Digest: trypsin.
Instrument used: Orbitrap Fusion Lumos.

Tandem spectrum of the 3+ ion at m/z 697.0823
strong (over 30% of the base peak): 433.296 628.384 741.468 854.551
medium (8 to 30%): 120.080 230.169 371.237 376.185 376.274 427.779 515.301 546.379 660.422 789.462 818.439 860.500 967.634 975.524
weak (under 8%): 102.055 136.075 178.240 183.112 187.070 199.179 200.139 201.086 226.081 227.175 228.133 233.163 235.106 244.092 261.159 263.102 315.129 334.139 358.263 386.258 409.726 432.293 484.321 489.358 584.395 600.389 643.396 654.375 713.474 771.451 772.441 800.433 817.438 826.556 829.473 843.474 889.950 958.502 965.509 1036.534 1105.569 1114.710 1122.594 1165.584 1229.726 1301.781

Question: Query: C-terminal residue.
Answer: The residue is lysine (K).

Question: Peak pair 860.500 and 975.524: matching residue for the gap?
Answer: Measured gap 115.024 versus residue mass 115.027: a match to aspartate (D).

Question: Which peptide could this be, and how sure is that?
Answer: [TMT6plex]-GVEILLLFDAENLGK[TMT6plex]
Confidence: almost certain

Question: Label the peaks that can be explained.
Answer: {"Imm-E": 102.055, "Imm-F": 120.080, "int. DA": 187.070, "int. IL-28": 199.179, "int. NL-28": 200.139, "int. AE": 201.086, "int. EN-18": 226.081, "int. IL": 227.175, "int. NL": 228.133, "tag ion": 230.169, "int. LF-28": 233.163, "int. FD-28": 235.106, "int. EN": 244.092, "int. LF": 261.159, "int. FD": 263.102, "int. AEN": 315.129, "int. FDA": 334.139, "a2": 358.263, "int. LFD": 376.185, "y1": 376.274, "b2": 386.258, "y2": 433.296, "b3": 515.301, "y3": 546.379, "a4": 600.389, "b4": 628.384, "y4-17": 643.396, "y4": 660.422, "a5": 713.474, "b5": 741.468, "y5-18": 771.451, "y5-17": 772.441, "y5": 789.462, "a6": 826.556, "y6-17": 843.474, "b6": 854.551, "y6": 860.500, "y7-17": 958.502, "b7": 967.634, "y7": 975.524, "y8-17": 1105.569, "b8": 1114.710, "y8": 1122.594, "b9": 1229.726}